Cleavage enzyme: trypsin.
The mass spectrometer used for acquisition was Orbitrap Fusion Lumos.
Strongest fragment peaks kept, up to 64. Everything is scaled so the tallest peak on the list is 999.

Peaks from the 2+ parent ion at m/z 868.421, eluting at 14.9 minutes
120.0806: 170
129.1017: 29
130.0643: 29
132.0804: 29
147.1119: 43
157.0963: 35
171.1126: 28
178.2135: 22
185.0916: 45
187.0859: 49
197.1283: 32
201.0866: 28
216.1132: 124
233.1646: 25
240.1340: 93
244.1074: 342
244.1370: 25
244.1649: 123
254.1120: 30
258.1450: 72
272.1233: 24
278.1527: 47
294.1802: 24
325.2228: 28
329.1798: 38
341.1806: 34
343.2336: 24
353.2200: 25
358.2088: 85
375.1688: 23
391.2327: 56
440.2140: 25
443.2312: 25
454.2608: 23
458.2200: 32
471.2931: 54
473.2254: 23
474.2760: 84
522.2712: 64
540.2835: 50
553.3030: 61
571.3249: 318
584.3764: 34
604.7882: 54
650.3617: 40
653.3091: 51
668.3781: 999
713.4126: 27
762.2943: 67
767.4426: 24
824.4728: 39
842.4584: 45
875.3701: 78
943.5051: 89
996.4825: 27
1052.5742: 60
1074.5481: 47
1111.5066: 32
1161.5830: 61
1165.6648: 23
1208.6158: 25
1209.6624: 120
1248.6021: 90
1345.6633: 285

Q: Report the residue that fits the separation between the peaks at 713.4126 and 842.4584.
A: The peaks are 129.0458 apart, matching glutamate (E) with residue mass 129.0426.

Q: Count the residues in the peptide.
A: Number of residues: 15.

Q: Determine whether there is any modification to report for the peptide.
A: The answer is no.

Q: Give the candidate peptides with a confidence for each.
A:
1) GWFPSSMTEEILNPK, probability 99%

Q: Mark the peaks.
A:
120.0806  imm F
129.1017  y1-H2O
147.1119  y1
216.1132  a2
244.1074  b2
244.1649  y2
254.1120  internal PSS-H2O
272.1233  internal PSS
341.1806  y3-NH3
358.2088  y3
454.2608  y4-NH3
471.2931  y4
473.2254  internal TEEI
584.3764  y5
713.4126  y6
842.4584  y7
943.5051  y8
1074.5481  y9
1161.5830  y10
1248.6021  y11
1345.6633  y12

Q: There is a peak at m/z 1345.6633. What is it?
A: The annotation at m/z 1345.6633 is y12, which stands for the last 12 residues (PSSMTEEILNPK), charge 1+.